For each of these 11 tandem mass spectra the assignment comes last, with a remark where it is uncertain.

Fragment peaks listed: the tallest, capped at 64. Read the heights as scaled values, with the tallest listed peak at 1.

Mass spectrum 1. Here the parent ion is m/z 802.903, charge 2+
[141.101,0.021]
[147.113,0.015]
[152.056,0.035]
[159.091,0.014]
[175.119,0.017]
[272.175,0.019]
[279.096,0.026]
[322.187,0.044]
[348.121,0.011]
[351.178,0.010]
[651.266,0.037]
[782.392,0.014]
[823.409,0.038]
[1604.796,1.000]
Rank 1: (-17.03)-QGFPNRVPFQEFR (90%)
Elemental formula: C75H105N21O19
Calculated mass: 1603.7896 Da
Ions assigned:
m/z 175.119: y1+
m/z 322.187: y2+
m/z 823.409: y6+
m/z 782.392: b7+
m/z 1604.796: prec+

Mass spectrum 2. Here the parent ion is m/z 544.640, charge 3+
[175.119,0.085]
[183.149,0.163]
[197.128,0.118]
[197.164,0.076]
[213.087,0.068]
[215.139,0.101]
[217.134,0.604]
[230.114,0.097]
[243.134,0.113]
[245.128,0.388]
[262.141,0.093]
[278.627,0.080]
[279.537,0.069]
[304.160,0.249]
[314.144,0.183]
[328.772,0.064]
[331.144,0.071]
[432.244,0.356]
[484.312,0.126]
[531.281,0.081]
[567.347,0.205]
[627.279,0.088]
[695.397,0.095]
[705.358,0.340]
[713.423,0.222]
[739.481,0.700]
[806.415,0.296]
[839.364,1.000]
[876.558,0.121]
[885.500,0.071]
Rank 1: KIEITQLTC(+57.02)LGLDK (90%)
Elemental formula: C71H126N18O23S
Calculated mass: 1630.8964 Da
Ions assigned:
m/z 262.141: y2+
m/z 432.244: y4+
m/z 705.358: y6+
m/z 806.415: y7+
m/z 484.312: b4+
m/z 713.423: b6+
m/z 567.347: b5-H2O+
m/z 695.397: b6-H2O+
m/z 331.144: int. C(+57.02)LG

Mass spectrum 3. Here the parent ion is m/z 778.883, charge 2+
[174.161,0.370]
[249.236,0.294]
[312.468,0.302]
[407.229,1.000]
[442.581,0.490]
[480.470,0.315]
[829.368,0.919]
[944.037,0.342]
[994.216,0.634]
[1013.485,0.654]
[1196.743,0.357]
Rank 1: ASASNLAISGYDPYK (60%); or something else (40%)
Ions assigned:
m/z 407.229: y3+
m/z 829.368: y7+
m/z 1013.485: y9+

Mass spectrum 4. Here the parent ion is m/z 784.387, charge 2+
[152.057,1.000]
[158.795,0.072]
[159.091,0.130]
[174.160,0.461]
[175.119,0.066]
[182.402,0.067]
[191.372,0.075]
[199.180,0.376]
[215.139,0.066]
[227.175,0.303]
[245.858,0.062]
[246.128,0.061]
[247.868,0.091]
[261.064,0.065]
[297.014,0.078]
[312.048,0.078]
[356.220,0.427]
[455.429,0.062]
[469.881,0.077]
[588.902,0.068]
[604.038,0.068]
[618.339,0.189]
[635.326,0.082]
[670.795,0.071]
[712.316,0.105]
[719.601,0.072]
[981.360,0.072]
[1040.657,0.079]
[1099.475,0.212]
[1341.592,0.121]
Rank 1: ILEIC(+57.02)NLSGEYEK (90%)
Elemental formula: C68H110N16O24S
Calculated mass: 1566.7600 Da
Ions assigned:
m/z 712.316: y6+
m/z 1099.475: y9+
m/z 1341.592: y11+
m/z 227.175: b2+
m/z 356.220: b3+
m/z 199.180: a2+

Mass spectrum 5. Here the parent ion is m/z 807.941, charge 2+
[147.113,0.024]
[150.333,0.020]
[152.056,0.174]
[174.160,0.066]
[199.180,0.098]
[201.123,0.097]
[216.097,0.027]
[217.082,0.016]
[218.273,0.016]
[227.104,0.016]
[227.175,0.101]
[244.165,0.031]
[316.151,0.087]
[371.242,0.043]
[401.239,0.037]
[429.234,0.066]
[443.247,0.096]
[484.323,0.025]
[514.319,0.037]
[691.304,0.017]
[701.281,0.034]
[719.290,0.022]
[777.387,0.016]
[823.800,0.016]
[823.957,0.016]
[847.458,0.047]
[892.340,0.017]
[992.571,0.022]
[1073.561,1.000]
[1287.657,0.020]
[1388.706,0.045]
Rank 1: ILTDVPEYAEIPVR (99%)
Elemental formula: C74H119N17O23
Calculated mass: 1613.8665 Da
Ions assigned:
m/z 371.242: y3+
m/z 484.323: y4+
m/z 847.458: y7+
m/z 1073.561: y9+
m/z 1287.657: y11+
m/z 1388.706: y12+
m/z 227.175: b2+
m/z 443.247: b4+
m/z 199.180: a2+
m/z 217.082: int. TD
m/z 227.104: int. PE
m/z 316.151: int. TDV
m/z 429.234: int. LTDV

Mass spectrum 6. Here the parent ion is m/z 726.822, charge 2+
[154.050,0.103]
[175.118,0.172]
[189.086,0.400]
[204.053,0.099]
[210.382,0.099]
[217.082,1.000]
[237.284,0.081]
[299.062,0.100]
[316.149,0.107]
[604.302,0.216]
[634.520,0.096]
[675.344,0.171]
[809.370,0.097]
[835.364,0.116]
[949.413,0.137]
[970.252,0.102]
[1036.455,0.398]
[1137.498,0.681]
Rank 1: SEVTSNC(+57.02)ASLNDR (99%)
Elemental formula: C55H93N19O25S
Calculated mass: 1451.6311 Da
Ions assigned:
m/z 175.118: y1+
m/z 604.302: y5+
m/z 675.344: y6+
m/z 835.364: y7+
m/z 949.413: y8+
m/z 1036.455: y9+
m/z 1137.498: y10+
m/z 217.082: b2+
m/z 316.149: b3+
m/z 189.086: a2+

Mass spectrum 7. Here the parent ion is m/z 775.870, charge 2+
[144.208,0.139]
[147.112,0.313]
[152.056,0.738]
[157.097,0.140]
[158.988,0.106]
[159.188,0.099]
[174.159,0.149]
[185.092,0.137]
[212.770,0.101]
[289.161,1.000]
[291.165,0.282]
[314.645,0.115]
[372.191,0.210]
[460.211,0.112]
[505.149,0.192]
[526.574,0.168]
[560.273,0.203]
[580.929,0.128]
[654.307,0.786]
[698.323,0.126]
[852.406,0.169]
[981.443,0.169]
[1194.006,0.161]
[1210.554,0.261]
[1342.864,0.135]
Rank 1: GVSPTQEDTDNFIK (90%)
Elemental formula: C66H103N17O26
Calculated mass: 1549.7260 Da
Ions assigned:
m/z 147.112: y1+
m/z 852.406: y7+
m/z 981.443: y8+
m/z 1210.554: y10+
m/z 654.307: y11++
m/z 157.097: b2+

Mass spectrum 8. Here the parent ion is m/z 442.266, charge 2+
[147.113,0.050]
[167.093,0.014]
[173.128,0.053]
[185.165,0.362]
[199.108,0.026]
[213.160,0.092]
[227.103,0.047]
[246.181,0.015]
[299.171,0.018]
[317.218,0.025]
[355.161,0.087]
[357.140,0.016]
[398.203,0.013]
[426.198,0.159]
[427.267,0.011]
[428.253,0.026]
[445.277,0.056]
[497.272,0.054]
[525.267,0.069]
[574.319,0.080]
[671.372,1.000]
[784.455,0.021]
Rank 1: VLPEQAVK (99%)
Elemental formula: C40H70N10O12
Calculated mass: 882.5175 Da
Ions assigned:
m/z 147.113: y1+
m/z 246.181: y2+
m/z 317.218: y3+
m/z 445.277: y4+
m/z 574.319: y5+
m/z 671.372: y6+
m/z 784.455: y7+
m/z 213.160: b2+
m/z 427.267: y4-H2O+
m/z 428.253: y4-NH3+
m/z 185.165: a2+
m/z 199.108: int. PE-CO
m/z 227.103: int. PE
m/z 299.171: int. QAV
m/z 355.161: int. PEQ
m/z 426.198: int. PEQA
m/z 525.267: int. PEQAV

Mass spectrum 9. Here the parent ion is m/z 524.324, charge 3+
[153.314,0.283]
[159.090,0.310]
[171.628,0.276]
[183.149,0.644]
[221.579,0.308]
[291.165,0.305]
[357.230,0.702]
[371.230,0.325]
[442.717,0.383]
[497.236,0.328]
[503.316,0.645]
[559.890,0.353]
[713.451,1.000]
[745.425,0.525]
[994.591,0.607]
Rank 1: KFPTTLGLPLIVSGK (90%)
Elemental formula: C75H127N17O19
Calculated mass: 1569.9494 Da
Ions assigned:
m/z 291.165: y3+
m/z 503.316: y5+
m/z 713.451: y7+
m/z 357.230: y7++
m/z 745.425: b7+

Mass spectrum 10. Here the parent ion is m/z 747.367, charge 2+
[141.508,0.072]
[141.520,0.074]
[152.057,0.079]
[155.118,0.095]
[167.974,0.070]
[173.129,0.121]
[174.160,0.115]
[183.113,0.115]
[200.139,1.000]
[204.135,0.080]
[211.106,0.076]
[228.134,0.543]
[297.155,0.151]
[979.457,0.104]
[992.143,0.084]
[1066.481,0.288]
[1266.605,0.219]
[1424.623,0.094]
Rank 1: NISLSSMDNNTLGK (90%)
Elemental formula: C60H104N18O24S
Calculated mass: 1492.7192 Da
Ions assigned:
m/z 204.135: y2+
m/z 979.457: y9+
m/z 1066.481: y10+
m/z 1266.605: y12+
m/z 228.134: b2+
m/z 211.106: b2-NH3+
m/z 297.155: b3-H2O+
m/z 200.139: a2+

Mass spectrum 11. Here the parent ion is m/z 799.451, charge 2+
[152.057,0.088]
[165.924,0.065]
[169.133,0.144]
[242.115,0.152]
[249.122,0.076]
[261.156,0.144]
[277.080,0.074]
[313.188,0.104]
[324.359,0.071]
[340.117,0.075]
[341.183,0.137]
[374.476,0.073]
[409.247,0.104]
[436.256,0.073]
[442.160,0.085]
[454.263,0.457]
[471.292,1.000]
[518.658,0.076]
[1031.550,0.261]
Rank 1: SGPVLLSSSWLPLNK (90%)
Elemental formula: C74H120N18O21
Calculated mass: 1596.8875 Da
Ions assigned:
m/z 261.156: y2+
m/z 471.292: y4+
m/z 1031.550: y9+
m/z 242.115: b3+
m/z 341.183: b4+
m/z 454.263: b5+
m/z 436.256: b5-H2O+
m/z 313.188: a4+

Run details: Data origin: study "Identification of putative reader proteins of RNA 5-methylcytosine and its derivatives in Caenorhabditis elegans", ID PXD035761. Origin (species): Caenorhabditis elegans. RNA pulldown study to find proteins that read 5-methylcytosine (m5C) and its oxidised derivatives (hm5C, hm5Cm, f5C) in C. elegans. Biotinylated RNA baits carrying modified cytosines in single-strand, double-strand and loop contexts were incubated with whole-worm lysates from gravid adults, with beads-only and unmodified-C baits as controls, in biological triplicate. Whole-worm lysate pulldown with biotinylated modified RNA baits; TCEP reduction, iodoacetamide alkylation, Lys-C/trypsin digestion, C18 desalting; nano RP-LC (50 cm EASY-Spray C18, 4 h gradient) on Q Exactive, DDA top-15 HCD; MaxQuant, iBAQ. The digest was prepared with trypsin. MS used: Q Exactive. Processing: isotope clusters collapsed and converted to charge 1; other peaks left as measured.